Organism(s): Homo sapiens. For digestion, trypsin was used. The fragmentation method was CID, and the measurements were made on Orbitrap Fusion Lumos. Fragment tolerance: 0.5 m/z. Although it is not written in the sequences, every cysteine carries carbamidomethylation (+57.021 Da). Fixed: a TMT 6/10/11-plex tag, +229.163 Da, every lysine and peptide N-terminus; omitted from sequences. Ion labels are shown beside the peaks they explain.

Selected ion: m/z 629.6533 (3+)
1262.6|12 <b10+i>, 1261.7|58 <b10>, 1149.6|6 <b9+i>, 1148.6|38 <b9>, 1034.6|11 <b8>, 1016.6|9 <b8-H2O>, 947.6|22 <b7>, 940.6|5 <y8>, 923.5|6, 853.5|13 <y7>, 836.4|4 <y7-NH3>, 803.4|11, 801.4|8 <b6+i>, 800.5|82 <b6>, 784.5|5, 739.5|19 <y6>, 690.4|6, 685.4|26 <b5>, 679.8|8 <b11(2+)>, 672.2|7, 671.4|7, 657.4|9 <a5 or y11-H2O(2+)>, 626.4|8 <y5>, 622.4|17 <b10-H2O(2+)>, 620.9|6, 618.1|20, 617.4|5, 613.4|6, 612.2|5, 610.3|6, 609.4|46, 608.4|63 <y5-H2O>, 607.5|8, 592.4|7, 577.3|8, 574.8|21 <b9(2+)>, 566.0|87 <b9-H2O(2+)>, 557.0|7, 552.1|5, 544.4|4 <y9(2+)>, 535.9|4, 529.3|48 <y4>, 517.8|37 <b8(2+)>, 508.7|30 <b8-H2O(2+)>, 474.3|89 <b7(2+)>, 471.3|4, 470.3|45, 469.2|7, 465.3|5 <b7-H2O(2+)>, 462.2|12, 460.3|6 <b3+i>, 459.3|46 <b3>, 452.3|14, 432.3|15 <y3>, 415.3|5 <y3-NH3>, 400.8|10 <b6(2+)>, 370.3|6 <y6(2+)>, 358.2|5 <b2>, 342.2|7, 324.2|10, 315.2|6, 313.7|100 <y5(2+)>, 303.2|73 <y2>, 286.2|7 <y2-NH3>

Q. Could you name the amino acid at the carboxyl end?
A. R, arginine.

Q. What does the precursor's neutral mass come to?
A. 1885.938 Da; that is (m/z − 1.00728) times 3.

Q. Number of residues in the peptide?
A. Length: 15 residues.

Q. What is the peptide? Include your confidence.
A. GATPEDFSNLPPEQR (99%)